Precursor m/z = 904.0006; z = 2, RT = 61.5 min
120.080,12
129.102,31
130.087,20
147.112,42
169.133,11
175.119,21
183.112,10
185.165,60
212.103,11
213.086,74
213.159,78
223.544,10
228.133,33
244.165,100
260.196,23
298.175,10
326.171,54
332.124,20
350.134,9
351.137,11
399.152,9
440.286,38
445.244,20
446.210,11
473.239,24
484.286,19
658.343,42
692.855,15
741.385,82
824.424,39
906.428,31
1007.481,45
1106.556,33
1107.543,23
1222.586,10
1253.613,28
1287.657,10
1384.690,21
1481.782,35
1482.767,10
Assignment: VILPPGKELAMPGEDLK (confidence 0.90)
Share of listed intensity explained: 35%
Bond coverage: 7 of 16
Protein: Elongation factor Tu, mitochondrial (Tufm, Q8BFR5)
Order not fixed by the main ion series: V1-I2, G6-M11, P12-D15
Peaks accounted for: 147.11 -> y1, 260.20 -> y2, 658.34 -> y6, 1287.66 -> y12, 692.86 -> y13 2+, 741.39 -> y14 2+, 213.16 -> b2, 129.10 -> y1-H2O, 130.09 -> y1-NH3, 185.17 -> a2, 399.15 -> internal PGED
Likely also present: LNPDLFVTGSYDHTVK (2+), giving 228.13 -> b2, 484.29 -> y4, 906.43 -> y8, 1007.48 -> y9, 1253.61 -> y11

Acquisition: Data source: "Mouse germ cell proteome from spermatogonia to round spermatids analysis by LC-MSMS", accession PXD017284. In terms of species, the sample is from Mus musculus. Experimental condition: material: male germ cells; fraction: fraction 3. Proteins were digested with trypsin. Instrument: Q Exactive HF, HCD.